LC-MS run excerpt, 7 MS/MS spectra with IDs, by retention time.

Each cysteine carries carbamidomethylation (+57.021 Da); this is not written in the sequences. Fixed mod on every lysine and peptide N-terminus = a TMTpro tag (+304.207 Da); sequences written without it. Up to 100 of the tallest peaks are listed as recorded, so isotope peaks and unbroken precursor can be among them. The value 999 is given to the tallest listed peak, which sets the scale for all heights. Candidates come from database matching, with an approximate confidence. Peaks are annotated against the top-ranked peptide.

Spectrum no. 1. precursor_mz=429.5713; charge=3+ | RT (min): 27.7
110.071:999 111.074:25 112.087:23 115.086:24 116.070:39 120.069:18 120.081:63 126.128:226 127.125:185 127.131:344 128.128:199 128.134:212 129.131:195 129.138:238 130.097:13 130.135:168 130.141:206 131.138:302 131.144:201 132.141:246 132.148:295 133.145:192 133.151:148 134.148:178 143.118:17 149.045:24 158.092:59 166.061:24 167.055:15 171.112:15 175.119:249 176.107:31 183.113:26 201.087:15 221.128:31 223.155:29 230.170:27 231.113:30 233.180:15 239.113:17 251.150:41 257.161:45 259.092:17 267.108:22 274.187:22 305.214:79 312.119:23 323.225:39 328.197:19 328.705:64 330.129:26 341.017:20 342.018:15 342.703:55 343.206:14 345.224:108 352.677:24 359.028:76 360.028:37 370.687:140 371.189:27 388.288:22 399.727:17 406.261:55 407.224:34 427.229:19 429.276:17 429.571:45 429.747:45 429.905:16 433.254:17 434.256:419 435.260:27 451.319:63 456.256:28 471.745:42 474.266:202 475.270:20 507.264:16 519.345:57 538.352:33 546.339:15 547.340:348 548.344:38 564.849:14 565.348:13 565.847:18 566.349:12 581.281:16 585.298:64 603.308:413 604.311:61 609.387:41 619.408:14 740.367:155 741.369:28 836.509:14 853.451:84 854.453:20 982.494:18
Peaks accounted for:
m/z 110.071: Imm-H
m/z 111.074: Imm-H M+1
m/z 112.087: Imm-R-NH3
m/z 126.128: tag reporter
m/z 127.125: tag reporter
m/z 127.131: tag reporter
m/z 128.128: tag reporter
m/z 128.134: tag reporter
m/z 129.131: tag reporter
m/z 129.138: tag reporter
m/z 130.135: tag reporter
m/z 130.141: tag reporter
m/z 131.138: tag reporter
m/z 131.144: tag reporter
m/z 132.141: tag reporter
m/z 132.148: tag reporter
m/z 133.145: tag reporter
m/z 133.151: tag reporter
m/z 134.148: tag reporter
m/z 143.118: internal-AV-CO
m/z 158.092: y1-NH3
m/z 171.112: internal-AV
m/z 175.119: y1
m/z 201.087: internal-EA
m/z 223.155: internal-LH-CO
m/z 239.113: internal-HE-CO
m/z 251.150: internal-LH
m/z 257.161: y2-NH3
m/z 259.092: internal-EE
m/z 267.108: internal-HE
m/z 274.187: y2
m/z 305.214: cleaved tag
m/z 312.119: internal-EEA-H2O
m/z 328.197: y3-NH3
m/z 330.129: internal-EEA
m/z 342.703: b3²⁺
m/z 343.206: b3²⁺ M+1
m/z 345.224: y3
m/z 370.687: y6²⁺
m/z 371.189: y6²⁺ M+1
m/z 406.261: a1
m/z 407.224: b4²⁺
m/z 427.229: y7²⁺
m/z 429.571: precursor³⁺
m/z 429.905: precursor³⁺ M+1
m/z 434.256: b1
m/z 435.260: b1 M+1
m/z 456.256: y4-H2O
m/z 471.745: b5²⁺
m/z 474.266: y4
m/z 475.270: y4 M+1
m/z 507.264: b6²⁺
m/z 519.345: a2
m/z 547.340: b2
m/z 548.344: b2 M+1
m/z 585.298: y5-H2O
m/z 603.308: y5
m/z 604.311: y5 M+1
m/z 740.367: y6
m/z 741.369: y6 M+1
m/z 853.451: y7
m/z 854.453: y7 M+1
Proposed sequence: ELHEEAVR - near certain
Mass error: -2.4 ppm

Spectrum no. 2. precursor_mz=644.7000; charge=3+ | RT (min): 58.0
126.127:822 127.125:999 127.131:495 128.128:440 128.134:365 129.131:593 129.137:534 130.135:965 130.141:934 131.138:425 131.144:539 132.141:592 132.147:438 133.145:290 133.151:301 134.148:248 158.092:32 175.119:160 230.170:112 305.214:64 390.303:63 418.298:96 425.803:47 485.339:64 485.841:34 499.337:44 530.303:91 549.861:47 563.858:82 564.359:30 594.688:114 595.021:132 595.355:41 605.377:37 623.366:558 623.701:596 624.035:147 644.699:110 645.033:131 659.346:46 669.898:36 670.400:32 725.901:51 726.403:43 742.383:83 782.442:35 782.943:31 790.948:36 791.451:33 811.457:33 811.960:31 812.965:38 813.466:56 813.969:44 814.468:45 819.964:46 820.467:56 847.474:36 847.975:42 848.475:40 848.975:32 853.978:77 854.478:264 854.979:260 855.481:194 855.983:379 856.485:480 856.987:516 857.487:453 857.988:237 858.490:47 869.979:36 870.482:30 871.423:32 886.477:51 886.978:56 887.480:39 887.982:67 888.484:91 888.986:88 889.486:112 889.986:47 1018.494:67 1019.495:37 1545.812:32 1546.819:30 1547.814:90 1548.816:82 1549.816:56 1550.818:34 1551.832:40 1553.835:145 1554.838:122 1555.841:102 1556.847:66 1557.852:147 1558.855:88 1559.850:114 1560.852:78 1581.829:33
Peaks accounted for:
m/z 126.127: tag reporter
m/z 127.125: tag reporter
m/z 127.131: tag reporter
m/z 128.128: tag reporter
m/z 128.134: tag reporter
m/z 129.131: tag reporter
m/z 129.137: tag reporter
m/z 130.135: tag reporter
m/z 130.141: tag reporter
m/z 131.138: tag reporter
m/z 131.144: tag reporter
m/z 132.141: tag reporter
m/z 132.147: tag reporter
m/z 133.145: tag reporter
m/z 133.151: tag reporter
m/z 134.148: tag reporter
m/z 158.092: y1-NH3
m/z 175.119: y1
m/z 305.214: cleaved tag
m/z 390.303: a1
m/z 418.298: b1
m/z 425.803: b2²⁺
m/z 499.337: b3²⁺
m/z 530.303: y4
m/z 563.858: b4²⁺
m/z 564.359: b4²⁺ M+1
m/z 623.366: precursor-CH4SO³⁺
m/z 623.701: precursor-CH4SO³⁺ M+1
m/z 624.035: precursor-CH4SO³⁺ M+2
m/z 644.699: precursor³⁺
m/z 645.033: precursor³⁺ M+1
m/z 659.346: y5
m/z 742.383: y6-CH4SO
m/z 871.423: y7-CH4SO
m/z 1018.494: y8-CH4SO
m/z 1019.495: y8-CH4SO M+1
Proposed sequence: IKFEM[Oxidation]EQNLR - near certain
Mass error: -0.7 ppm

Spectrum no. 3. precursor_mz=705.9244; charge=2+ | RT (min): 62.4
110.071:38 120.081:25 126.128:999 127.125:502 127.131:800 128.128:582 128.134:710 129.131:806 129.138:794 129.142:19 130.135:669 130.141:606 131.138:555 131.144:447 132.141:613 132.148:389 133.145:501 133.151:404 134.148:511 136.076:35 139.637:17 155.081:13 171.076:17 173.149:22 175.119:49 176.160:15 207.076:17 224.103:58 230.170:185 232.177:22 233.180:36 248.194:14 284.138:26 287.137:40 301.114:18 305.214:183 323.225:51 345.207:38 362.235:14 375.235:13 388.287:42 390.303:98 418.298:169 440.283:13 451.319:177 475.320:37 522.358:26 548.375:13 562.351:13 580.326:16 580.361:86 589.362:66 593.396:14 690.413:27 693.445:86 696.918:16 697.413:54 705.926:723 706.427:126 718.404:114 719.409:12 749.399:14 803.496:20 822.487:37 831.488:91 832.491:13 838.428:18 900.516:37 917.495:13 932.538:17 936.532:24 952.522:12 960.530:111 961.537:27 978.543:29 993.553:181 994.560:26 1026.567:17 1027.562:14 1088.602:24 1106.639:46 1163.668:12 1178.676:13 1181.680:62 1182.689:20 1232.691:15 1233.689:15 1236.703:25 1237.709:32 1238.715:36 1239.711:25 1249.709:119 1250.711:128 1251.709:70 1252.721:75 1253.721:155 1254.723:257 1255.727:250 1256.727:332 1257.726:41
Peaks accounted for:
m/z 126.128: tag reporter
m/z 127.125: tag reporter
m/z 127.131: tag reporter
m/z 128.128: tag reporter
m/z 128.134: tag reporter
m/z 129.131: tag reporter
m/z 129.138: tag reporter
m/z 129.142: tag reporter
m/z 130.135: tag reporter
m/z 130.141: tag reporter
m/z 131.138: tag reporter
m/z 131.144: tag reporter
m/z 132.141: tag reporter
m/z 132.148: tag reporter
m/z 133.145: tag reporter
m/z 133.151: tag reporter
m/z 134.148: tag reporter
m/z 301.114: internal-GNE
m/z 305.214: cleaved tag
m/z 390.303: a1
m/z 418.298: b1
m/z 451.319: y1
m/z 475.320: b2
m/z 562.351: y2-H2O
m/z 580.361: y2
m/z 589.362: b3
m/z 690.413: a4
m/z 693.445: y3
m/z 696.918: precursor-H2O²⁺
m/z 697.413: precursor-NH3²⁺
m/z 705.926: precursor²⁺
m/z 706.427: precursor²⁺ M+1
m/z 718.404: b4
m/z 719.409: b4 M+1
m/z 803.496: a5
m/z 822.487: y4
m/z 831.488: b5
m/z 832.491: b5 M+1
m/z 932.538: a6
m/z 936.532: y5
m/z 960.530: b6
m/z 961.537: b6 M+1
m/z 993.553: y6
m/z 994.560: y6 M+1
Proposed sequence: IGNELEK - near certain
Mass error: -2.3 ppm

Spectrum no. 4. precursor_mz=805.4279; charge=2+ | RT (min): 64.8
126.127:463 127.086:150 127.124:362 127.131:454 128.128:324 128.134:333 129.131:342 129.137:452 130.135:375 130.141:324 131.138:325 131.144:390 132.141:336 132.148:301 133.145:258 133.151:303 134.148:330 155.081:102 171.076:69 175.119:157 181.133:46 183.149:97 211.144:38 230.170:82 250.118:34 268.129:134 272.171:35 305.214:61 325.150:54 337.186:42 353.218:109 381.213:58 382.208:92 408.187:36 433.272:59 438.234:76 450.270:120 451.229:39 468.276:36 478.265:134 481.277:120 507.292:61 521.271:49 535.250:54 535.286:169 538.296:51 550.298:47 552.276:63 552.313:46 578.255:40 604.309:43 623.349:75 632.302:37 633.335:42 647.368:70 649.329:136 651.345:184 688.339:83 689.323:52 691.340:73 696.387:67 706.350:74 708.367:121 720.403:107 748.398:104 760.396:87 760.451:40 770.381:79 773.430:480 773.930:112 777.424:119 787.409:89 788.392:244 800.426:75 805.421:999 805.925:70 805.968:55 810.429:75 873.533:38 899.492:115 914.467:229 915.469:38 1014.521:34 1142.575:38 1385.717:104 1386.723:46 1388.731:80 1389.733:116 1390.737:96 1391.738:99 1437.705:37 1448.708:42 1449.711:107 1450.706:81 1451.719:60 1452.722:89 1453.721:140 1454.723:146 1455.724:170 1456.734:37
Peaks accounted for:
m/z 126.127: tag reporter
m/z 127.124: tag reporter
m/z 127.131: tag reporter
m/z 128.128: tag reporter
m/z 128.134: tag reporter
m/z 129.131: tag reporter
m/z 129.137: tag reporter
m/z 130.135: tag reporter
m/z 130.141: tag reporter
m/z 131.138: tag reporter
m/z 131.144: tag reporter
m/z 132.141: tag reporter
m/z 132.148: tag reporter
m/z 133.145: tag reporter
m/z 133.151: tag reporter
m/z 134.148: tag reporter
m/z 175.119: y1
m/z 305.214: cleaved tag
m/z 468.276: b1
m/z 696.387: b3
m/z 800.426: y7
m/z 810.429: b4
m/z 914.467: y8
m/z 915.469: y8 M+1
m/z 1142.575: y10
Proposed sequence: YLDNPNALTER - very likely
Mass error: -1.2 ppm

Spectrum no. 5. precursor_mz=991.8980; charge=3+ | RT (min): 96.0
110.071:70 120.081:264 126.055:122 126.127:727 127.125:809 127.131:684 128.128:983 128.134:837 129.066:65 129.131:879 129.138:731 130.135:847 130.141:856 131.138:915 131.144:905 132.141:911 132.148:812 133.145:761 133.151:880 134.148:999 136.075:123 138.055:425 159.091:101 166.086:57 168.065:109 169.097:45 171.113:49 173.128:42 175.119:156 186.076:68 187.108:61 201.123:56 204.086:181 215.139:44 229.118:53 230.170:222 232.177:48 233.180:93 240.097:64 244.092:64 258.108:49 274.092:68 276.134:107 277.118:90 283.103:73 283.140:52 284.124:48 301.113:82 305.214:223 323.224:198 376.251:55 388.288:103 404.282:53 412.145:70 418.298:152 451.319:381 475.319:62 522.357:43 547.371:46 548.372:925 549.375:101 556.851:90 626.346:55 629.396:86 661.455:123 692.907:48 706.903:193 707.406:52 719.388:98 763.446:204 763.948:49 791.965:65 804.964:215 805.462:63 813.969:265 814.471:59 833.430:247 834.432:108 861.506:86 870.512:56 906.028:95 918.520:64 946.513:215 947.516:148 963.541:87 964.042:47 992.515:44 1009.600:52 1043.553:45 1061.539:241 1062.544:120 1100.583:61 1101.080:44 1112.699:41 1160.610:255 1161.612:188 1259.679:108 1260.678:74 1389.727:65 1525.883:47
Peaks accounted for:
m/z 120.081: Imm-F
m/z 126.127: tag reporter
m/z 127.125: tag reporter
m/z 127.131: tag reporter
m/z 128.128: tag reporter
m/z 128.134: tag reporter
m/z 129.131: tag reporter
m/z 129.138: tag reporter
m/z 130.135: tag reporter
m/z 130.141: tag reporter
m/z 131.138: tag reporter
m/z 131.144: tag reporter
m/z 132.141: tag reporter
m/z 132.148: tag reporter
m/z 133.145: tag reporter
m/z 133.151: tag reporter
m/z 134.148: tag reporter
m/z 283.103: internal-GNE-H2O
m/z 301.113: internal-GNE
m/z 305.214: cleaved tag
m/z 451.319: y1
m/z 548.372: y2
m/z 549.375: y2 M+1
m/z 556.851: b4²⁺
m/z 661.455: y3
m/z 706.903: b7²⁺
m/z 707.406: b7²⁺ M+1
m/z 763.446: b8²⁺
m/z 763.948: b8²⁺ M+1
m/z 804.964: b9-H2O²⁺
m/z 805.462: b9-H2O²⁺ M+1
m/z 813.969: b9²⁺
m/z 814.471: b9²⁺ M+1
m/z 861.506: b10-H2O²⁺
m/z 870.512: b10²⁺
m/z 906.028: b11²⁺
m/z 963.541: b12²⁺
m/z 964.042: b12²⁺ M+1
m/z 1043.553: b13²⁺
m/z 1100.583: b14²⁺
m/z 1101.080: b14²⁺ M+1
m/z 1112.699: b4
m/z 1525.883: b8
Proposed sequence: KFLDGNELTLADCNLLPK - near certain
Mass error: -3.5 ppm

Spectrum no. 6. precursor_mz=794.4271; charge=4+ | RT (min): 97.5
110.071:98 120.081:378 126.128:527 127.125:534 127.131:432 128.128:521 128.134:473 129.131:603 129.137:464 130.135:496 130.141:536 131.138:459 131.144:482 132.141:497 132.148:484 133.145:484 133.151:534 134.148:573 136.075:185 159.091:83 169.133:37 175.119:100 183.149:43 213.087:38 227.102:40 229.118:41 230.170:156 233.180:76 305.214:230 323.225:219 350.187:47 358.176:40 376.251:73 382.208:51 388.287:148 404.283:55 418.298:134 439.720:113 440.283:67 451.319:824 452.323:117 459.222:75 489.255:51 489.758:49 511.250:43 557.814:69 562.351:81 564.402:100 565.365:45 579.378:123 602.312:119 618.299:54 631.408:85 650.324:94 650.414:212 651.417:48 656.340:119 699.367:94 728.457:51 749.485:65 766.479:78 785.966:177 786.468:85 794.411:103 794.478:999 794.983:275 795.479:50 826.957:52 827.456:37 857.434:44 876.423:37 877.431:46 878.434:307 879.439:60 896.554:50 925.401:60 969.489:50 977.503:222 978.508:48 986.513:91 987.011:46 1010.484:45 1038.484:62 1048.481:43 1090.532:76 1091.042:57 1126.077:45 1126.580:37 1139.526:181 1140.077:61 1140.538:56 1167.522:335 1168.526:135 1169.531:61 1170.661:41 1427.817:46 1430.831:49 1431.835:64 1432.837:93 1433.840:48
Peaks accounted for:
m/z 120.081: Imm-F
m/z 126.128: tag reporter
m/z 127.125: tag reporter
m/z 127.131: tag reporter
m/z 128.128: tag reporter
m/z 128.134: tag reporter
m/z 129.131: tag reporter
m/z 129.137: tag reporter
m/z 130.135: tag reporter
m/z 130.141: tag reporter
m/z 131.138: tag reporter
m/z 131.144: tag reporter
m/z 132.141: tag reporter
m/z 132.148: tag reporter
m/z 133.145: tag reporter
m/z 133.151: tag reporter
m/z 134.148: tag reporter
m/z 305.214: cleaved tag
m/z 376.251: b1
m/z 451.319: y1
m/z 452.323: y1 M+1
m/z 562.351: y2-NH3
m/z 579.378: y2
m/z 650.324: b3
m/z 650.414: y3
m/z 651.417: y3 M+1
m/z 749.485: y4
m/z 826.957: y12²⁺
m/z 827.456: y12²⁺ M+1
m/z 878.434: b5
m/z 879.439: b5 M+1
m/z 896.554: y5
m/z 969.489: b15²⁺
m/z 977.503: b6
m/z 978.508: b6 M+1
m/z 986.513: y15²⁺
m/z 987.011: y15²⁺ M+1
m/z 1090.532: b17²⁺
m/z 1091.042: b17²⁺ M+1
m/z 1140.077: b18²⁺
Proposed sequence: ACNLDVILGFDGSRDQNVFVAQK - near certain
Mass error: +0.1 ppm

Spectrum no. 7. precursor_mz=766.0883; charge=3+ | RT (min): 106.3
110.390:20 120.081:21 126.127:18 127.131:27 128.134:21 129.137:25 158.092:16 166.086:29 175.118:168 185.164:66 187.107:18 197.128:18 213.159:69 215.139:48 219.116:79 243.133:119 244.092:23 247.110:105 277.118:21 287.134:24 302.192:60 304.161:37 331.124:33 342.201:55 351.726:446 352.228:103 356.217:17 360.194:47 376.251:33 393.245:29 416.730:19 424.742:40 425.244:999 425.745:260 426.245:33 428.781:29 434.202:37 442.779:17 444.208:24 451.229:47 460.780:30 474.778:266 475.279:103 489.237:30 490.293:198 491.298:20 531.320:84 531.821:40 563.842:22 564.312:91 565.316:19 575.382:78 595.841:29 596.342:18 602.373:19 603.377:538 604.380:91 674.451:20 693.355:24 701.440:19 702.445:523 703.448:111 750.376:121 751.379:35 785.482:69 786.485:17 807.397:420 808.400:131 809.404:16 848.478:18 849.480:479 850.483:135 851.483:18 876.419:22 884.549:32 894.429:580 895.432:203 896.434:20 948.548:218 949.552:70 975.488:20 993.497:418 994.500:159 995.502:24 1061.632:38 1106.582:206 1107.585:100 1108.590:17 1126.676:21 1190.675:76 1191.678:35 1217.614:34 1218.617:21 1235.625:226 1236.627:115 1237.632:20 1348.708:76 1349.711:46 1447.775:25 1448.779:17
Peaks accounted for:
m/z 120.081: Imm-F
m/z 126.127: tag reporter
m/z 127.131: tag reporter
m/z 128.134: tag reporter
m/z 129.137: tag reporter
m/z 158.092: y1-NH3
m/z 175.118: y1
m/z 185.164: internal-IV-CO
m/z 187.107: internal-VS
m/z 213.159: internal-IV
m/z 215.139: internal-LE-CO
m/z 219.116: internal-VM[Oxidation]-CO
m/z 243.133: internal-LE
m/z 244.092: internal-GGE
m/z 247.110: internal-VM[Oxidation]
m/z 277.118: internal-FE
m/z 287.134: y2-NH3
m/z 304.161: y2
m/z 331.124: internal-SGGE
m/z 342.201: internal-VLE
m/z 356.217: internal-LEI
m/z 360.194: internal-IVM[Oxidation]
m/z 376.251: b1
m/z 434.202: y3-NH3
m/z 451.229: y3
m/z 489.237: internal-M[Oxidation]VLE
m/z 490.293: b2
m/z 491.298: b2 M+1
m/z 564.312: y4
m/z 565.316: y4 M+1
m/z 575.382: a3
m/z 603.377: b3
m/z 604.380: b3 M+1
m/z 674.451: a4
m/z 693.355: y5
m/z 702.445: b4
m/z 703.448: b4 M+1
m/z 750.376: y6
m/z 751.379: y6 M+1
m/z 785.482: b5-CH4SO
m/z 786.485: b5-CH4SO M+1
m/z 807.397: y7
m/z 808.400: y7 M+1
m/z 809.404: y7 M+2
m/z 849.480: b5
m/z 850.483: b5 M+1
m/z 851.483: b5 M+2
m/z 876.419: y8-H2O
m/z 884.549: b6-CH4SO
m/z 894.429: y8
m/z 895.432: y8 M+1
m/z 896.434: y8 M+2
m/z 948.548: b6
m/z 949.552: b6 M+1
m/z 975.488: y9-H2O
m/z 993.497: y9
m/z 994.500: y9 M+1
m/z 995.502: y9 M+2
m/z 1061.632: b7
m/z 1106.582: y10
m/z 1107.585: y10 M+1
m/z 1108.590: y10 M+2
m/z 1126.676: b8-CH4SO
m/z 1190.675: b8
m/z 1191.678: b8 M+1
m/z 1217.614: y11-H2O
m/z 1218.617: y11-H2O M+1
m/z 1235.625: y11
m/z 1236.627: y11 M+1
m/z 1237.632: y11 M+2
m/z 1348.708: y12
m/z 1349.711: y12 M+1
m/z 1447.775: y13
m/z 1448.779: y13 M+1
Proposed sequence: ANIVM[Oxidation]VLEIVSGGELFER - near certain
Mass error: -1.7 ppm

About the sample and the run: The sample under study is from Homo sapiens. Enzyme: trypsin. The fragmentation method was HCD, and the measurements were made on Orbitrap Exploris 480.